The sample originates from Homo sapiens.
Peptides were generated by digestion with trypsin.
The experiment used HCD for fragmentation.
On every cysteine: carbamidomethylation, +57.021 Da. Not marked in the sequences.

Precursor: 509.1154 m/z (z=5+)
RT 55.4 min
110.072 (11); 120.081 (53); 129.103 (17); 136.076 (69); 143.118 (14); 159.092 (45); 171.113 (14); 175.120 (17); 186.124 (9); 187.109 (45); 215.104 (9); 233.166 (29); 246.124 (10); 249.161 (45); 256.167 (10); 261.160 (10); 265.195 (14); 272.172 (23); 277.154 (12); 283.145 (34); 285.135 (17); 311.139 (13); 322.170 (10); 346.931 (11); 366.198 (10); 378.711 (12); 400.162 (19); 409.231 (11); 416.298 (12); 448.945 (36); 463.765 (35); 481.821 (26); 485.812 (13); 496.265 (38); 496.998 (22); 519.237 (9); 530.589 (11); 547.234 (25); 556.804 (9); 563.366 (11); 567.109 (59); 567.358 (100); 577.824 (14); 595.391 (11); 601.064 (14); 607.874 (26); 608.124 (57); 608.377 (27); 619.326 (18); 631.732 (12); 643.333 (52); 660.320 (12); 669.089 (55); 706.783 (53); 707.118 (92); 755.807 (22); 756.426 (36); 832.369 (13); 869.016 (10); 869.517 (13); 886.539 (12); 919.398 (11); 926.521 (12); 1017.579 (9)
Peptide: IYFLLVRIKIKHMEIDIIKR
Chance of being right: 0.90
Lower-ranked matches: nothing close
Modified residues: none
Elemental formula: C121H205N31O26S
Theoretical neutral mass: 2540.5393 Da
Mass error: +0.5 ppm
Backbone bonds with an ion: 9 of 19
Protein: Vacuolar protein sorting-associated protein 26B (VPS26B, Q4G0F5)
Location: 193-212
What each peak is:
110.072 (11) H immonium; 120.081 (53) F immonium; 129.103 (17) n/a; 136.076 (69) Y immonium; 143.118 (14) n/a; 159.092 (45) n/a; 171.113 (14) n/a; 175.120 (17) y(1); 186.124 (9) n/a; 187.109 (45) n/a; 215.104 (9) n/a; 233.166 (29) n/a; 246.124 (10) n/a; 249.161 (45) a(2); 256.167 (10) n/a; 261.160 (10) n/a; 265.195 (14) y(4) 2+; 272.172 (23) n/a; 277.154 (12) b(2); 283.145 (34) n/a; 285.135 (17) n/a; 311.139 (13) n/a; 322.170 (10) n/a; 346.931 (11) n/a; 366.198 (10) n/a; 378.711 (12) n/a; 400.162 (19) n/a; 409.231 (11) n/a; 416.298 (12) y(3); 448.945 (36) n/a; 463.765 (35) n/a; 481.821 (26) n/a; 485.812 (13) n/a; 496.265 (38) n/a; 496.998 (22) n/a; 519.237 (9) n/a; 530.589 (11) n/a; 547.234 (25) n/a; 556.804 (9) n/a; 563.366 (11) n/a; 567.109 (59) n/a; 567.358 (100) n/a; 577.824 (14) y(9) 2+; 595.391 (11) n/a; 601.064 (14) n/a; 607.874 (26) n/a; 608.124 (57) n/a; 608.377 (27) n/a; 619.326 (18) n/a; 631.732 (12) n/a; 643.333 (52) n/a; 660.320 (12) n/a; 669.089 (55) y(16) 3+; 706.783 (53) y(17) 3+; 707.118 (92) y(17) 3+ M+1; 755.807 (22) y(18) 3+; 756.426 (36) n/a; 832.369 (13) n/a; 869.016 (10) n/a; 869.517 (13) y(7)-NH3; 886.539 (12) y(7); 919.398 (11) n/a; 926.521 (12) n/a; 1017.579 (9) y(8)
Probably mixed in: FHDFLGDSWGILFSHPR [z=4] - 272.172 = y(2), 285.135 = b(2), 400.162 = b(3), 409.231 = y(3), 496.265 = y(4), 547.234 = b(4), 643.333 = y(5), 660.320 = b(5), 832.369 = b(7), 919.398 = b(8), 926.521 = y(8)